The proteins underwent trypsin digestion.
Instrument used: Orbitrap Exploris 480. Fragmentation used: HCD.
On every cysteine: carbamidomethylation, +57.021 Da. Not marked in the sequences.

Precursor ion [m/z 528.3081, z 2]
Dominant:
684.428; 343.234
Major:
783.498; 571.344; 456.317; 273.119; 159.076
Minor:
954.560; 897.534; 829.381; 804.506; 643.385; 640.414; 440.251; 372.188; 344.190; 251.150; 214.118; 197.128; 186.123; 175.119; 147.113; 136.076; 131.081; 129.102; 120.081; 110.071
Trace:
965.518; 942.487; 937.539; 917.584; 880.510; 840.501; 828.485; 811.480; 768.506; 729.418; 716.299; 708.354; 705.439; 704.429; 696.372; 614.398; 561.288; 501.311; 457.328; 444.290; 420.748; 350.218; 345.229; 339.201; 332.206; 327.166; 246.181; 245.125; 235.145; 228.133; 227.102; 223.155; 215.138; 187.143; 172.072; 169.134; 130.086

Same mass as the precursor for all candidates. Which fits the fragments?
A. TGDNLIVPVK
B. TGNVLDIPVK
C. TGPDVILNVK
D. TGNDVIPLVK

B, TGNVLDIPVK.

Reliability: 99%
Peaks accounted for:
684.428,y6
343.234,y3
273.119,b3
571.344,y5
159.076,b2
456.317,y4
783.498,y7
147.113,y1
129.102,y1-H2O
186.123,internal-NV-CO
131.081,a2
897.534,y8
344.190,a4
372.188,b4
954.560,y9
197.128,internal-PV
214.118,internal-NV
130.086,y1-NH3
246.181,y2
937.539,y9-NH3
172.072,internal-GN
169.134,internal-PV-CO
245.125,a3
880.510,y8-NH3